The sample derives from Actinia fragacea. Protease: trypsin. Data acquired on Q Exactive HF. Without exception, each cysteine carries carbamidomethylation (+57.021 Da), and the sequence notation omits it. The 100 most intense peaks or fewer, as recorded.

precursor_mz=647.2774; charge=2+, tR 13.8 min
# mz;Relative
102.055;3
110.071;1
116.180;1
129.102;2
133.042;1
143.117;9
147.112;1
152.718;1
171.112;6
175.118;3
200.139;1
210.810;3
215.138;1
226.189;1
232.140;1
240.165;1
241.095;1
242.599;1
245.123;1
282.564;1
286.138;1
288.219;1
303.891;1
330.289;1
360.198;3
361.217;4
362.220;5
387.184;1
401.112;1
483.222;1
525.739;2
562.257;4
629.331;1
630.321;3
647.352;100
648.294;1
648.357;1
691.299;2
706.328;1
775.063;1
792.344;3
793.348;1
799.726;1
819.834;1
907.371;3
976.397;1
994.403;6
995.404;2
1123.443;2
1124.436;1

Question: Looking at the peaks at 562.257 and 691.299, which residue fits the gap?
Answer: Delta = 129.042; match: glutamate (E) (residue mass 129.043).

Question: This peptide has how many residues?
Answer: Its length is 12 residues.

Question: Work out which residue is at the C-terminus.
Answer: Residue: arginine (R).

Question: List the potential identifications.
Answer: GLESDTESDQGR, 90%

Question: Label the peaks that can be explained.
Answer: y_1+ = 175.118, y_2+ = 232.140, y_3+ = 360.198, y_5+ = 562.257, y_6+ = 691.299, y_7+ = 792.344, y_8+ = 907.371, y_9+ = 994.403, y_10+ = 1123.443, b_2+ = 171.112, b_4+ = 387.184, y_9-H2O+ = 976.397, a_2+ = 143.117, E immonium = 102.055, y_7+ iso1 = 793.348, y_9+ iso1 = 995.404

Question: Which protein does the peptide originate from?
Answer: Dystrophin-like (LOC116295253, A0A6P8HTY3, Actinia tenebrosa), residues 3810 to 3821.

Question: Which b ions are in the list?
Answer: b2 and b4.

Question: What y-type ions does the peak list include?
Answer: y1, y2, y3, y5, y6, y7, y8, y9 and y10.